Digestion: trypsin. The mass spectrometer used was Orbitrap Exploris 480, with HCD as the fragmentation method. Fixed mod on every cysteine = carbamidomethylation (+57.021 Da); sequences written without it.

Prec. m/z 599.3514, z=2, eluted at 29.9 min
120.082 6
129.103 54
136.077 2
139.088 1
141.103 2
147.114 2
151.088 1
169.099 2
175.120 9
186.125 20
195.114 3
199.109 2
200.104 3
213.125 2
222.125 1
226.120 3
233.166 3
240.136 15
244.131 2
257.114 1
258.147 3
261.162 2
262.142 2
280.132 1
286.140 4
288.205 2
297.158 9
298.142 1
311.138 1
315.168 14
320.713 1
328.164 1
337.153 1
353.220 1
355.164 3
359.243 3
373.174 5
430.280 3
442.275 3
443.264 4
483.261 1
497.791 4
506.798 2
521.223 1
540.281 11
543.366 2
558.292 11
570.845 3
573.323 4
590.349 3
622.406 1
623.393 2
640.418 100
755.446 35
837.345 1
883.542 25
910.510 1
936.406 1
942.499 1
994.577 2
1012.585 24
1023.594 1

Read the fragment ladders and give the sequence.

The neutral mass is 1196.688 Da for the 2+ precursor at m/z 599.3514.

y series | from C-terminus | start H2O + H+ (19.018):
y1 175.120: +156.102 = R
y2 288.205: +113.085 = L/I
y3 359.243: +71.038 = A
y4 430.280: +71.037 = A
y5 543.366: +113.086 = L/I
y6 640.418: +97.052 = P
y7 755.446: +115.028 = D
y8 883.542: +128.096 = K
y9 1012.585: +129.043 = E
End of the y ladder to MH+: 185.11 = maybe G + K; order not shown

The b ions, taken from the N-terminus, build up from a proton (1.007):
b2 186.125: +185.118 = maybe G + K; order not shown
b3 315.168: +129.043 = E
b4 443.264: +128.096 = K
b5 558.292: +115.028 = D
b 910.510: +352.218 = an unassigned stretch
b 1023.594: +113.084 = L/I
Subtract the last b ion from the whole peptide (MH+, less water): 156.09 = R

The steps fix <185.118>EKDPLAALR, where a mass stands for residues that they leave open. L is written for L/I.

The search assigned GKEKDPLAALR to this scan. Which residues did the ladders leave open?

- GK: calculated 185.116, observed 185.118
Its calculated mass is 1196.688 Da, and the precursor gives 1196.688.

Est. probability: 99%
What each peak is: 175.12 is y1 | 288.21 is y2 | 359.24 is y3 | 430.28 is y4 | 543.37 is y5 | 640.42 is y6 | 320.71 is y6(2+) | 755.45 is y7 | 883.54 is y8 | 442.28 is y8(2+) | 1012.59 is y9 | 506.80 is y9(2+) | 570.85 is y10(2+) | 186.13 is b2 | 315.17 is b3 | 443.26 is b4 | 558.29 is b5 | 910.51 is b9 | 1023.59 is b10 | 623.39 is y6-17 | 994.58 is y9-18 | 497.79 is y9-18(2+) | 169.10 is b2-17 | 297.16 is b3-18 | 298.14 is b3-17 | 540.28 is b5-18 | 590.35 is precursor-18(2+) | 240.14 is internal-KE-18 | 244.13 is internal-KD | 258.15 is internal-KE | 353.22 is internal-PLAA | 355.16 is internal-EKD-18 | 373.17 is internal-EKD